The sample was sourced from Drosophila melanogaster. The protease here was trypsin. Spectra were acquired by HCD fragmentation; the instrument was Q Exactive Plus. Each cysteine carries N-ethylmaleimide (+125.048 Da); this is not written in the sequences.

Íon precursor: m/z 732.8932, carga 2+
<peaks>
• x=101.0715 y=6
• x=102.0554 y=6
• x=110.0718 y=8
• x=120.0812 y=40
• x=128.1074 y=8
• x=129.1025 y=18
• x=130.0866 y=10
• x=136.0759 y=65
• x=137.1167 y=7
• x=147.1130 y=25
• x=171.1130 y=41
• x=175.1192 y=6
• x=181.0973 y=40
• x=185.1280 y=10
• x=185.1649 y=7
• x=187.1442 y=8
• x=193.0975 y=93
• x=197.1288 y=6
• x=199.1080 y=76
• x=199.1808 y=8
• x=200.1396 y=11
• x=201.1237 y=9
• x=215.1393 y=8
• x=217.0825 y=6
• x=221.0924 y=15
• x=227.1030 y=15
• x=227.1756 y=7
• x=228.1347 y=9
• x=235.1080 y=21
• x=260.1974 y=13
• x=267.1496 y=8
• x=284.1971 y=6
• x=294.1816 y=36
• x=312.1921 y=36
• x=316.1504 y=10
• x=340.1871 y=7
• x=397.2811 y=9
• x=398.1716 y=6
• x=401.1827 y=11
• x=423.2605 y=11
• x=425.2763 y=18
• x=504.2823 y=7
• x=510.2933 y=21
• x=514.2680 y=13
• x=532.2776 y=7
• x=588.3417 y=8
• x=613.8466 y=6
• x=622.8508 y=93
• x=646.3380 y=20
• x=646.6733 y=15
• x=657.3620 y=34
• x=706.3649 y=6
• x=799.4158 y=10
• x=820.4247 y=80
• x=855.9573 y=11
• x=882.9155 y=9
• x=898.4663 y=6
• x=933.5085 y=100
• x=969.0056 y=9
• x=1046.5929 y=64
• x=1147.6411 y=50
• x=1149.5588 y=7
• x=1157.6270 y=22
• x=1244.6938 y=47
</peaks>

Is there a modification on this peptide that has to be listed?
No modification to report.

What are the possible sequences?
GYPTILYFSYLK [99%]

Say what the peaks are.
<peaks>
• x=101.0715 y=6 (?)
• x=102.0554 y=6 (?)
• x=110.0718 y=8 (?)
• x=120.0812 y=40 (imm(F))
• x=128.1074 y=8 (?)
• x=129.1025 y=18 (y1-18)
• x=130.0866 y=10 (y1-17)
• x=136.0759 y=65 (imm(Y))
• x=137.1167 y=7 (?)
• x=147.1130 y=25 (y1)
• x=171.1130 y=41 (internal PT-28)
• x=175.1192 y=6 (?)
• x=181.0973 y=40 (internal PT-18)
• x=185.1280 y=10 (?)
• x=185.1649 y=7 (?)
• x=187.1442 y=8 (internal TI-28)
• x=193.0975 y=93 (a2)
• x=197.1288 y=6 (internal TI-18)
• x=199.1080 y=76 (internal PT)
• x=199.1808 y=8 (internal IL-28)
• x=200.1396 y=11 (?)
• x=201.1237 y=9 (?)
• x=215.1393 y=8 (internal TI)
• x=217.0825 y=6 (?)
• x=221.0924 y=15 (b2)
• x=227.1030 y=15 (?)
• x=227.1756 y=7 (internal IL)
• x=228.1347 y=9 (?)
• x=235.1080 y=21 (internal FS)
• x=260.1974 y=13 (y2)
• x=267.1496 y=8 (?)
• x=284.1971 y=6 (?)
• x=294.1816 y=36 (internal PTI-18)
• x=312.1921 y=36 (internal PTI)
• x=316.1504 y=10 (?)
• x=340.1871 y=7 (?)
• x=397.2811 y=9 (?)
• x=398.1716 y=6 (internal YFS)
• x=401.1827 y=11 (b4-18)
• x=423.2605 y=11 (y3)
• x=425.2763 y=18 (internal PTIL)
• x=504.2823 y=7 (a5)
• x=510.2933 y=21 (y4)
• x=514.2680 y=13 (b5-18)
• x=532.2776 y=7 (b5)
• x=588.3417 y=8 (internal PTILY)
• x=613.8466 y=6 (y10-18(2+))
• x=622.8508 y=93 (y10(2+))
• x=646.3380 y=20 (?)
• x=646.6733 y=15 (?)
• x=657.3620 y=34 (y5)
• x=706.3649 y=6 (?)
• x=799.4158 y=10 (?)
• x=820.4247 y=80 (y6)
• x=855.9573 y=11 (?)
• x=882.9155 y=9 (?)
• x=898.4663 y=6 (?)
• x=933.5085 y=100 (y7)
• x=969.0056 y=9 (?)
• x=1046.5929 y=64 (y8)
• x=1147.6411 y=50 (y9)
• x=1149.5588 y=7 (?)
• x=1157.6270 y=22 (?)
• x=1244.6938 y=47 (y10)
</peaks>

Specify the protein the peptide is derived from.
SD08104p (CG9302, Q960C0), residues 469 to 480; the same sequence is also encoded elsewhere (other genes: 1).

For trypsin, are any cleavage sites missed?
No.

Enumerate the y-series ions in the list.
y1, y2, y3, y4, y5, y6, y7, y8, y9 and y10.